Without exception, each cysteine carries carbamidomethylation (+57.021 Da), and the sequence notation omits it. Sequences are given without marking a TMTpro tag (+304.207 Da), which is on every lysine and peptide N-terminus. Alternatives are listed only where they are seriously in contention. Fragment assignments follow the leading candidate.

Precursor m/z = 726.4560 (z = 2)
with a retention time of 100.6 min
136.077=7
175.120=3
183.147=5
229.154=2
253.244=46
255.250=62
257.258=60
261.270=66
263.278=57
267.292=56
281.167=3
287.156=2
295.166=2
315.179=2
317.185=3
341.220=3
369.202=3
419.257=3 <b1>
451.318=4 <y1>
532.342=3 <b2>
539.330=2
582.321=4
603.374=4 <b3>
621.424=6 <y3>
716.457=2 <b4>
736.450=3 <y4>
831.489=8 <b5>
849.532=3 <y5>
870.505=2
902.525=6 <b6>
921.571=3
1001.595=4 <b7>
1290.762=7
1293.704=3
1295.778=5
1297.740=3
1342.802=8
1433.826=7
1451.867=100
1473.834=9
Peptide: NIALDAVK
Assignment confidence: very likely
Elemental formula: C53[13C]14H116N12[15N]4O18 | Calculated mass: 1450.9005 Da | Bond coverage: 7 of 7 | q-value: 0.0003 | From protein: T-complex protein 1 subunit gamma (Cct3, G3HG83) | Position in protein: 174-181 | Organism: Cricetulus griseus | Observed mass: 1450.897 Da | Cleavage: one end was not made by the enzyme | Residues the ladder does not order: none

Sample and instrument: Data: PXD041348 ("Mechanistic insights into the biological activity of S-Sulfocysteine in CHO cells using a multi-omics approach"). Species of origin: Cricetulus griseus. Experimental condition: run type: fraction series; strain: CHO-K1 GS; material: cells; extract: tryptic peptides, high pH reversed-phase fraction; fraction: fraction 3. The digestion used trypsin. The measurements were made on timsTOF Pro.